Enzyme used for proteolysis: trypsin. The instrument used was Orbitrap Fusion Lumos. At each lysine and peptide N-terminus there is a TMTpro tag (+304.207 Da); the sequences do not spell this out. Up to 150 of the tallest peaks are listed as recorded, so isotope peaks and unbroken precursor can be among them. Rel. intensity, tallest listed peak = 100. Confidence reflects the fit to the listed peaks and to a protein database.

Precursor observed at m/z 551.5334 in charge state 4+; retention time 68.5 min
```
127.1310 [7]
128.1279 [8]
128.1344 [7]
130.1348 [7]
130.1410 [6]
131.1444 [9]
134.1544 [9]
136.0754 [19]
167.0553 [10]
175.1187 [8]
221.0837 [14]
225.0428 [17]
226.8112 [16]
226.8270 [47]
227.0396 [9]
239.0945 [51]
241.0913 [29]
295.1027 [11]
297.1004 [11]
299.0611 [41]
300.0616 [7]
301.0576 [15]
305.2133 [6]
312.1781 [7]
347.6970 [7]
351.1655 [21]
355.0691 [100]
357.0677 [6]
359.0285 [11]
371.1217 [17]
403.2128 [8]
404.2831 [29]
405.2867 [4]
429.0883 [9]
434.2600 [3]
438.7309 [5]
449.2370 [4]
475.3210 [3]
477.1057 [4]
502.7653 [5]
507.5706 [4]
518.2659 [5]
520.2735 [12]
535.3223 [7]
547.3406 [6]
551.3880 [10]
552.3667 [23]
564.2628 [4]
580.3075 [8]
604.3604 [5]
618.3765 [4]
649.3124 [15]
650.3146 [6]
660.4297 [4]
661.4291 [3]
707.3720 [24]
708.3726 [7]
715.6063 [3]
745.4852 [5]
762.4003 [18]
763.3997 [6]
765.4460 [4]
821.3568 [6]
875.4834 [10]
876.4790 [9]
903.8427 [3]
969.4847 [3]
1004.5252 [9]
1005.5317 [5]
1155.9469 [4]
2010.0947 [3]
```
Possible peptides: {"VMGDYTDIEIIEAHHR": "99%"}
Precursor mass error: -0.9 ppm
Assigned peaks:
ion	m/z
b1	404.2831
b4	707.3720
imm Y	136.0754
y6	762.4003
y5	649.3124
y4	520.2735
y7	875.4834
y8	1004.5252
tag reporter	134.1544
y7 M+1	876.4790
tag reporter	131.1444
y1	175.1187
tag reporter	128.1279
b2	535.3223
tag reporter	130.1348
y2	312.1781
tag reporter	128.1344
b4 M+1	708.3726
tag reporter	127.1310
y6 M+1	763.3997
tag reporter	130.1410
whole tag	305.2133
y5 M+1	650.3146
y8 M+1	1005.5317
y8++	502.7653
b1 M+1	405.2867
y3	449.2370